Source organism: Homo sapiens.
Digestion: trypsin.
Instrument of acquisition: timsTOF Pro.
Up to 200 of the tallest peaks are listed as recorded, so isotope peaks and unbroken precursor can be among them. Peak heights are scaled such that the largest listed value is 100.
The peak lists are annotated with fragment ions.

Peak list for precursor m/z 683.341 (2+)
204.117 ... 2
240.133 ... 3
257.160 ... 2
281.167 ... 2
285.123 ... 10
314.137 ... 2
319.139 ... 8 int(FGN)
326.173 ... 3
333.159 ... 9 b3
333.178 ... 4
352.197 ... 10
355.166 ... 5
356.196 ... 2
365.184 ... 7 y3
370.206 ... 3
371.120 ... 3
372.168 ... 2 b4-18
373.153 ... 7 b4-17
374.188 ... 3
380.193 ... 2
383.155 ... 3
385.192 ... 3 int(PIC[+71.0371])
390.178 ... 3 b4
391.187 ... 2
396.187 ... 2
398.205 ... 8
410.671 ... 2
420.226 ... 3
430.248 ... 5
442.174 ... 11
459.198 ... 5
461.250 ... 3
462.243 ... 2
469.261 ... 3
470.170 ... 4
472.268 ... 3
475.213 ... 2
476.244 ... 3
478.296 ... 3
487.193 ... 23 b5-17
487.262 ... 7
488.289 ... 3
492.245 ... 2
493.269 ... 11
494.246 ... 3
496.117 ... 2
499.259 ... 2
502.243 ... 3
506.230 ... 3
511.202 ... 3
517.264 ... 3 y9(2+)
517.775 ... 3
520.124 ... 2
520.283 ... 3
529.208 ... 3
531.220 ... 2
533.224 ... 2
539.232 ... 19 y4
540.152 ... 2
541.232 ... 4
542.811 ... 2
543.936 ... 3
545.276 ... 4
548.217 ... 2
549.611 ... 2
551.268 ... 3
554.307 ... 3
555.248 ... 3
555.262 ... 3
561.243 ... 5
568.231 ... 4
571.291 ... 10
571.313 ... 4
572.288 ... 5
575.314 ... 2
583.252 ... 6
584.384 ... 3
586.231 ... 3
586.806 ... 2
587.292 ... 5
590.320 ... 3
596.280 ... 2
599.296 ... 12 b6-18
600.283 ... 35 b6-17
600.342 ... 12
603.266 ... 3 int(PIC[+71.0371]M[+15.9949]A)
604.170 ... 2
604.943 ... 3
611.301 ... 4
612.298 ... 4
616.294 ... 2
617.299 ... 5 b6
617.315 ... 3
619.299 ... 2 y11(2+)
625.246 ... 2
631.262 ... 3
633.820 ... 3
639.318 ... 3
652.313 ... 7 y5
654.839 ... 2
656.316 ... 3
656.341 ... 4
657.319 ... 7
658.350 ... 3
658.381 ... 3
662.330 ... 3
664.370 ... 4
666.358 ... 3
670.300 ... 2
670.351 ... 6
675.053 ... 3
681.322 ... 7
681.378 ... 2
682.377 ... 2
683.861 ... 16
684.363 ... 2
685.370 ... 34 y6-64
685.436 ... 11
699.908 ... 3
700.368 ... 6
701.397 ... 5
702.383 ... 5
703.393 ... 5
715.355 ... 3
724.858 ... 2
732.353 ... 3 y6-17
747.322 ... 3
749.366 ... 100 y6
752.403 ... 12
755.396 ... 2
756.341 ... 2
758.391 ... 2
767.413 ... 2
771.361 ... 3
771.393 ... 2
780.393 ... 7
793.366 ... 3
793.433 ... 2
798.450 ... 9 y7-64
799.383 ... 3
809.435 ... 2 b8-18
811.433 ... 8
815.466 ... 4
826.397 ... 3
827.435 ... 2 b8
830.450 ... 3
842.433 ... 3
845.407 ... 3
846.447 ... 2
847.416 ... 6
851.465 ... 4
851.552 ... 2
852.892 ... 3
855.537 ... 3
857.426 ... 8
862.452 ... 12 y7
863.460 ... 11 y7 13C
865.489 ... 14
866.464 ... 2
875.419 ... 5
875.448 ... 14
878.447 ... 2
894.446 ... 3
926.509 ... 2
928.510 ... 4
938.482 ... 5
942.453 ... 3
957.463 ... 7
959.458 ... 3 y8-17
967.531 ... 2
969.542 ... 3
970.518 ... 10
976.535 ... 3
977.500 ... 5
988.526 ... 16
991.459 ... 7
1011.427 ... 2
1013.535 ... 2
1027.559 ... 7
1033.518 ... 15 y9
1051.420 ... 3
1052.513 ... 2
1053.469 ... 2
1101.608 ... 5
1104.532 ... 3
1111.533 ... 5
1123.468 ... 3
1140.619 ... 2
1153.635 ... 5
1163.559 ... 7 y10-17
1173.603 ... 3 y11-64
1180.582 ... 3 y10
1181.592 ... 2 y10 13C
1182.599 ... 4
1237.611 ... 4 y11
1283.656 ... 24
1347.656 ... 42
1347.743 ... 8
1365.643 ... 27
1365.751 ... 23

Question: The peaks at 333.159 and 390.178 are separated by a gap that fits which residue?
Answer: The gap amounts to 57.019; the matching residue is glycine (G) at residue mass 57.021.

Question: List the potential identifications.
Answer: QGFGNLPIC[+71.0371]M[+15.9949]AK
Assignment confidence: very strong
Also possible: none

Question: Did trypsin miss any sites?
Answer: The peptide contains none.